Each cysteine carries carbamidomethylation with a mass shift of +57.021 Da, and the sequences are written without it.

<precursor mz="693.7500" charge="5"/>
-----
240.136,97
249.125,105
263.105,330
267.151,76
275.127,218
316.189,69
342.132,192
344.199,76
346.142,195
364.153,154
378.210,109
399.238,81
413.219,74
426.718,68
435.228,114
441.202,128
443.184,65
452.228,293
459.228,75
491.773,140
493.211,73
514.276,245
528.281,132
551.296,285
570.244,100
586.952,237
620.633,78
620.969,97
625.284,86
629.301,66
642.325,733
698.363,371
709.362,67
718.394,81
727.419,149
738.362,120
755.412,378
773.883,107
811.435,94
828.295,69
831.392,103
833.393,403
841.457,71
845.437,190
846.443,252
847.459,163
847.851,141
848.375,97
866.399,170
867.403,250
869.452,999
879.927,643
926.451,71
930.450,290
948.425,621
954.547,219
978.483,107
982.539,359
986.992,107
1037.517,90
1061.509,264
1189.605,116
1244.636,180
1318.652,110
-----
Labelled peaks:
ion	m/z
b7	869.45
b5	642.33
y15++	879.93
y8	948.43
y7	833.39
b6	755.41
b8	982.54
int(FD)	263.11
y16++	930.45
y9	1061.51
y4	514.28
y15+++	586.95
a8	954.55
int(DFT-H2O)	346.14
int(PDE)	342.13
b14-NH3++	845.44
b10	1244.64
int(DFT)	364.15
a6	727.42
b8++	491.77
b4	528.28
int(PDEV)	441.20
b12-NH3++	738.36
y10	1189.61
b7++	435.23
y11	1318.65
b6++	378.21
y17-NH3++	978.48
y17++	986.99
y13++	773.88
int(FT)	249.13
y14++	831.39
int(PDEVE)	570.24
y16+++ isotope	620.97
y18++	1037.52
b3	399.24
y16+++	620.63
a7	841.46
int(TLT)	316.19
b7-NH3++	426.72
y12++	709.36
y5	629.30
Likeliest peptide: RLEENINIFDFTLTPDEVEKIN(deam)GFDTHTR (confident, 99%)
Theoretical neutral mass: 3463.6896 Da; Precursor mass error: +6.9 ppm; Share of listed intensity explained: 74%; Backbone bonds with an ion: 21 of 28; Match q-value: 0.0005; Source protein: 3DE-3beta-reductase (101735876, A0A1B2G267); Residues: 286-314; Observed mass: 3463.714 Da; Order taken from the database: R1-E3, F9-D10, G23-F24, T26-R29

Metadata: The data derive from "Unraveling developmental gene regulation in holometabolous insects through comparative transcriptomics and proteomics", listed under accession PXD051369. Sample: Bombyx mori. Digestion of the proteins employed trypsin. Precursors were fragmented using HCD; instrument: Orbitrap Exploris 480.